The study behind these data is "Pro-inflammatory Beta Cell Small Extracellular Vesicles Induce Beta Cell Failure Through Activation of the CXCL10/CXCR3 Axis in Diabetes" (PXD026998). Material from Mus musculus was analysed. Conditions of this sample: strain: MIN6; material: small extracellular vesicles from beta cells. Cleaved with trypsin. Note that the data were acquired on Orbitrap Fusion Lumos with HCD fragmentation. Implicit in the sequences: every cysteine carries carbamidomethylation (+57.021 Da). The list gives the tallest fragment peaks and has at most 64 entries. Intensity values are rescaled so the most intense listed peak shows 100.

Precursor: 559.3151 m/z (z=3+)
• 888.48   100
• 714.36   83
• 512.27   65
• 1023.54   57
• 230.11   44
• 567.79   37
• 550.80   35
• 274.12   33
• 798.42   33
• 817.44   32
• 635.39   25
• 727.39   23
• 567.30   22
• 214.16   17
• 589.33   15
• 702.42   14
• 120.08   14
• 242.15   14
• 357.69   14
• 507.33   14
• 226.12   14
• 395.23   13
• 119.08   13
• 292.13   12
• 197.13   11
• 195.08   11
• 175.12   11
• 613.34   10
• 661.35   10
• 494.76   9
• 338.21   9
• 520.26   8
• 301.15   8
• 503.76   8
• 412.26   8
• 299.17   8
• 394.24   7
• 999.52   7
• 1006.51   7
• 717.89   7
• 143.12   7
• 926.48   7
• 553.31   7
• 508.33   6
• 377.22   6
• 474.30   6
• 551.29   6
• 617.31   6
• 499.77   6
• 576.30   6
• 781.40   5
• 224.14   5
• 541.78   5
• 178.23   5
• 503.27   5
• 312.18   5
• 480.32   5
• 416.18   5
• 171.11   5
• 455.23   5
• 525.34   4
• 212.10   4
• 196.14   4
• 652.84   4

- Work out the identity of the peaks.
  512.27 -> y9++, 1023.54 -> y9+, 567.79 -> y10-NH3++, 798.42 -> y7+, 635.39 -> b6-H2O+, 727.39 -> y6+, 567.30 -> y10-H2O++, 214.16 -> a2+, 242.15 -> b2+, 507.33 -> b5-H2O+, 226.12 -> int QP, 395.23 -> b4-NH3+, 175.12 -> y1+, 613.34 -> y5+, 661.35 -> y12++, 338.21 -> b3-NH3+, 503.76 -> y9-NH3++, 412.26 -> b4+, 299.17 -> int GIQ, 394.24 -> b4-H2O+, 1006.51 -> y9-NH3+, 717.89 -> y13++, 143.12 -> int LG-CO, 926.48 -> y8+, 553.31 -> p-H2O+++, 576.30 -> y10++, 781.40 -> y7-NH3+, 224.14 -> b2-H2O+, 503.27 -> y9-H2O++, 312.18 -> y2+, 171.11 -> int LG, 455.23 -> y8-NH3++, 525.34 -> b5+, 652.84 -> y12-NH3++

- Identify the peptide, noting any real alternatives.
  QLLGIQPQANTSLHR
Est. probability: 0.99

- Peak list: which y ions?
  y1, y2, y5, y6, y7, y8, y9, y10, y12 and y13.